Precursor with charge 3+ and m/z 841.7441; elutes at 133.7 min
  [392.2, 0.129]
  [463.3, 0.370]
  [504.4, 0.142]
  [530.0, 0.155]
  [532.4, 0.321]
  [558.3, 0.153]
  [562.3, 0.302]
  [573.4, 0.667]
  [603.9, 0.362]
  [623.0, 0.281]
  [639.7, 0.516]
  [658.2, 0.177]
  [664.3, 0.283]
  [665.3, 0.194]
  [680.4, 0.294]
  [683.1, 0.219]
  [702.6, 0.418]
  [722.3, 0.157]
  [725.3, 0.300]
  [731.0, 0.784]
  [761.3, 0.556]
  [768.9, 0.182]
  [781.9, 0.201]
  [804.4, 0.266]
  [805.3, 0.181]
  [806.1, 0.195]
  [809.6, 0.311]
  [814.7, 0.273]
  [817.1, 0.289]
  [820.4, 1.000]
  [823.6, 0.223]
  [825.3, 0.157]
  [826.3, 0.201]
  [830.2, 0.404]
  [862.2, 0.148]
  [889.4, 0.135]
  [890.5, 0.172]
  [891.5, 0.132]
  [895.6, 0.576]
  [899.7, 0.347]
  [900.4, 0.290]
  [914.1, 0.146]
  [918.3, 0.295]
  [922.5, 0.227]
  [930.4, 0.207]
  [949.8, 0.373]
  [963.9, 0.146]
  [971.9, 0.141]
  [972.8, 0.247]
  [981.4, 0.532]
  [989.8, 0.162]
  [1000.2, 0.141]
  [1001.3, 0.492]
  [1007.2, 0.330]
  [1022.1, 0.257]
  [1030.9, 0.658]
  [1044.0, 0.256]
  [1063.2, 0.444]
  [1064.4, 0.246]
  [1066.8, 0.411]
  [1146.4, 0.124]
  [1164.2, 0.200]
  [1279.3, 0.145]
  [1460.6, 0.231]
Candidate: (tmt)-C(cam)QIADLANEDTPQLYVAC(cam)GR
How sure: 99%
Other candidates: none in contention
Formula: C103[13C]4H172N29[15N]O36S2
Monoisotopic mass: 2522.2096 Da
Precursor error: +0.3 ppm
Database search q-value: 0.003
Specificity: one end was not made by the enzyme
Peak labels: y3 (392.2), y4 (463.3), y5 (562.3), y6 (725.3), y9 (1063.2), y9++ (532.4), b6 (930.4), b7 (1001.3), b10++ (680.4), b11 (1460.6), b11++ (731.0), b14++ (899.7), b15++ (981.4), b16++ (1030.9), b17++ (1066.8), b18++ (1146.4), y7-H2O (820.4), b16-H2O++ (1022.1), y9 iso1 (1064.4)

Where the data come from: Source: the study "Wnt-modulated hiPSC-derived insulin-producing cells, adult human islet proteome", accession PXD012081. The sample originates from Homo sapiens. Sample conditions: run type: fraction series; material: hiPSC-derived pancreatic endocrine cells and adult pancreatic islets (mixed in TMT pool); extract: basic pH reversed-phase peptide fraction. enzyme=trypsin. MS/MS on Orbitrap Fusion, fragmentation by CID. Fragment m/z values are accurate only to about 0.5.